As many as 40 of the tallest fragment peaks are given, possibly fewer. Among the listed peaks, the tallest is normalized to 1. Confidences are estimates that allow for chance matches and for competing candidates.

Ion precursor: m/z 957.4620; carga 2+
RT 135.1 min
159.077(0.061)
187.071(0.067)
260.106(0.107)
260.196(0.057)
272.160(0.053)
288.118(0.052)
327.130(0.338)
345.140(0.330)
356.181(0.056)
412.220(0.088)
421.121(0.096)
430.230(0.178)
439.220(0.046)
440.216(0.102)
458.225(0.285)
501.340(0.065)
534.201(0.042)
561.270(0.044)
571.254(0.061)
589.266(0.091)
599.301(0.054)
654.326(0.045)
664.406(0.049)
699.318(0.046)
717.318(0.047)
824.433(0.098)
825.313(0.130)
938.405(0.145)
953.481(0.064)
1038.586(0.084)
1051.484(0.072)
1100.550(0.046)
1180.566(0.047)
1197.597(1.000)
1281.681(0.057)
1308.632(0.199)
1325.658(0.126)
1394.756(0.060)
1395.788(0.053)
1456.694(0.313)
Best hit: DATGIMQPFEC(+57.02)YQIIK
ID confidence: 99%
Alternatives: nothing close
Calculated monoisotopic mass: 1912.9063 Da | Precursor error: +1.6 ppm | Bonds covered: 12 of 15 | Stretches of unproven order: D1-A2, Q13-I14, I15-K16
Annotation:
159.077(0.061) "a2+"
187.071(0.067) "b2+"
260.106(0.107) "MQ internal"
260.196(0.057) "y2+"
272.160(0.053) "TGI internal"
288.118(0.052) "b3+"
327.130(0.338) "b4-H2O+"
345.140(0.330) "b4+"
356.181(0.056) "?"
412.220(0.088) "?"
421.121(0.096) "?"
430.230(0.178) "a5+"
439.220(0.046) "?"
440.216(0.102) "b5-H2O+"
458.225(0.285) "b5+"
501.340(0.065) "y4+"
534.201(0.042) "PFEC(+57.02) internal"
561.270(0.044) "a6+"
571.254(0.061) "b6-H2O+"
589.266(0.091) "b6+"
599.301(0.054) "y9++"
654.326(0.045) "y10-H2O++"
664.406(0.049) "y5+"
699.318(0.046) "b7-H2O+"
717.318(0.047) "b7+"
824.433(0.098) "y6+"
825.313(0.130) "?"
938.405(0.145) "?"
953.481(0.064) "y7+"
1038.586(0.084) "?"
1051.484(0.072) "?"
1100.550(0.046) "y8+"
1180.566(0.047) "y9-NH3+"
1197.597(1.000) "y9+"
1281.681(0.057) "?"
1308.632(0.199) "y10-NH3+"
1325.658(0.126) "y10+"
1394.756(0.060) "?"
1395.788(0.053) "?"
1456.694(0.313) "y11+"
Another precursor seems to contribute: MEC(+57.02)VLENPYILIYEK (2+), giving 421.121 b3+ | 439.220 y3+ | 1038.586 y8+ | 1394.756 y11+

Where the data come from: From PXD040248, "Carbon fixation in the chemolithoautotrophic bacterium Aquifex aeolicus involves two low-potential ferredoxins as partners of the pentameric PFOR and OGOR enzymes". The sample is from Aquifex aeolicus. Cleavage enzyme: trypsin. For these measurements the instrument was Q Exactive and fragmentation was done by HCD.